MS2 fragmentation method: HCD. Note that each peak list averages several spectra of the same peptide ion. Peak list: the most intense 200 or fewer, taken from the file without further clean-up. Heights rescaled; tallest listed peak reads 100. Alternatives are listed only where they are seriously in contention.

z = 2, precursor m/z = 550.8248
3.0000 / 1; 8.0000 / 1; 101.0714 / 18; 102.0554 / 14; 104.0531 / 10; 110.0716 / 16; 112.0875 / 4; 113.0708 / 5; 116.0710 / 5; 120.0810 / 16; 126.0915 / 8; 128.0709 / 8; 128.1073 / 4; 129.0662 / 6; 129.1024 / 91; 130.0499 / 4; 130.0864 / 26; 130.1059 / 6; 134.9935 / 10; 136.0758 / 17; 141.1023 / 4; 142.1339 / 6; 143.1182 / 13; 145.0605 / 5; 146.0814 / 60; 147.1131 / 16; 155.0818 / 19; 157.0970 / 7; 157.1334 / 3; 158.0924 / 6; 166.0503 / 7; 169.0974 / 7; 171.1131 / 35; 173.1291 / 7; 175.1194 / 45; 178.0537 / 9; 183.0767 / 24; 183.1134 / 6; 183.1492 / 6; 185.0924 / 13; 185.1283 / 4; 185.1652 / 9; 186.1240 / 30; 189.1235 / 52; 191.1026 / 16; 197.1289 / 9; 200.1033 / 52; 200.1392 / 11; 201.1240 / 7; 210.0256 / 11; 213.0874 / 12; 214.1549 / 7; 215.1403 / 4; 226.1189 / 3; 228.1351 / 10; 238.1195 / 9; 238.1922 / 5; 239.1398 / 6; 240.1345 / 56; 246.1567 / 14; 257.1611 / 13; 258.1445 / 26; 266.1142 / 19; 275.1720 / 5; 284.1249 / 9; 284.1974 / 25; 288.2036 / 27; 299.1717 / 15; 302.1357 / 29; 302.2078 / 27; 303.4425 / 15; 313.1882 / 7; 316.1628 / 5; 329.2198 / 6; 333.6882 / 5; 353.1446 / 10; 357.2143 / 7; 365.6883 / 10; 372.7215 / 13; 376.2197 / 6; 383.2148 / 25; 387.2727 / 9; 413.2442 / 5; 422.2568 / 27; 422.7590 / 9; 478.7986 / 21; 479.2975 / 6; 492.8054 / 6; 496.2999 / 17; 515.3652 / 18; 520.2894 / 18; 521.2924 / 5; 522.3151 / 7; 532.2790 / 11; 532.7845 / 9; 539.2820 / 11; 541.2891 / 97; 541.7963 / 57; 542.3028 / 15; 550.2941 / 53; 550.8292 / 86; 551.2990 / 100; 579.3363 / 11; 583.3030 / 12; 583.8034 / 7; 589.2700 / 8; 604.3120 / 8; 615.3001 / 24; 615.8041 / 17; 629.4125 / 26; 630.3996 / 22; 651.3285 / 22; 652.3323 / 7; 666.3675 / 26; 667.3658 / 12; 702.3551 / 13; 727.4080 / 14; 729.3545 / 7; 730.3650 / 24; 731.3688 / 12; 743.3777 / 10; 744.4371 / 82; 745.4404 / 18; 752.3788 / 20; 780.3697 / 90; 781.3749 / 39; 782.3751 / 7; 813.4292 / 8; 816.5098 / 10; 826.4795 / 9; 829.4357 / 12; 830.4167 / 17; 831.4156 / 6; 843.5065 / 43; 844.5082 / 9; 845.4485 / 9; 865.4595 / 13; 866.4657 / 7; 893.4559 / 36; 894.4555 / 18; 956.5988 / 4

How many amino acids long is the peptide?
It contains 10 residues.

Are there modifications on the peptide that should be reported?
No, none to report.

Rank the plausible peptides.
GSLVNDKVLR, firm, 99%

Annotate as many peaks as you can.
mz,ion
175.1194,y1 +R
288.2036,y2 +L
387.2727,y3 +V
515.3652,y4 +K
630.3996,y5 +D
744.4371,y6 +N
372.7215,y6++
843.5065,y7 +V
422.2568,y7++
956.5988,y8 +L
478.7986,y8++
522.3151,y9++ +S
145.0605,b2 +GS
258.1445,b3 +L
357.2143,b4 +V
158.0924,y1-NH3
727.4080,y6-NH3
826.4795,y7-NH3
240.1345,b3-H2O
329.2198,a4
550.8292,precursor++
112.0875,immonium R-NH3
422.7590,y7++ isotope
479.2975,y8++ isotope
745.4404,y6 isotope
844.5082,y7 isotope

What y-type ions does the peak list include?
y1, y2, y3, y4, y5, y6, y7, y8 and y9.

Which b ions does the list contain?
b2, b3 and b4.

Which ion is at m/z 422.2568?
The ion observed at m/z 422.2568 is y7++. It represents the last 7 residues (VNDKVLR), charge 2+.